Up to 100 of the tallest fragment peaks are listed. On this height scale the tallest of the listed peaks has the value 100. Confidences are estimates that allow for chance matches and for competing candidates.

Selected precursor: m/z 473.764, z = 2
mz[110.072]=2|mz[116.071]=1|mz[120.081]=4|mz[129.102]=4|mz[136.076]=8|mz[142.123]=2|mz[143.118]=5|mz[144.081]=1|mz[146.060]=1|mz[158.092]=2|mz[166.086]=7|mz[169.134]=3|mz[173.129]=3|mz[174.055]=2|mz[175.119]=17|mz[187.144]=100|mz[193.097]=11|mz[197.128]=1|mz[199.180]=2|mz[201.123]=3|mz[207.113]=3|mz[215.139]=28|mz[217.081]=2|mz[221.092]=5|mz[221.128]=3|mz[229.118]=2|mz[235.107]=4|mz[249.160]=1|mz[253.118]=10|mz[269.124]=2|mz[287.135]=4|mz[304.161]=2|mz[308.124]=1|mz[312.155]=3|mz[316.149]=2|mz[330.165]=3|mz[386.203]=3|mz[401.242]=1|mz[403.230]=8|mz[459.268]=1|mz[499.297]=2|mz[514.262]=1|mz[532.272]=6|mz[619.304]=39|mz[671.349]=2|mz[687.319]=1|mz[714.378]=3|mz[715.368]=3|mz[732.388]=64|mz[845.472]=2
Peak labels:
175.12  y1 +R
304.16  y2 +E
403.23  y3 +V
532.27  y4 +E
619.30  y5 +S
732.39  y6 +L
845.47  y7 +L
215.14  b2 +TL
158.09  y1-NH3
287.14  y2-NH3
386.20  y3-NH3
514.26  y4-H2O
714.38  y6-H2O
715.37  y6-NH3
197.13  b2-H2O
187.14  a2
173.13  internal LS-CO
201.12  internal LS
217.08  internal SE
229.12  internal EV
312.16  internal LSE-H2O
316.15  internal SEV
330.17  internal LSE
First choice: TLLSEVER
Certainty: near certain, 99%
Modifications: none
Monoisotopic mass: 945.5131 Da
Backbone bonds with an ion: 7 of 7
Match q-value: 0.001

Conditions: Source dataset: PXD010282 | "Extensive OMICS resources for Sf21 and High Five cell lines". The study covers Spodoptera frugiperda and Trichoplusia ni. Sample details: strain: Sf21; material: cells; extract: tryptic peptides, high pH reversed-phase prefractionated; method: MaxQuant Andromeda peak list, HCD FTMS. Proteins were digested with trypsin. Note that fragments of known charge are reported as if singly charged.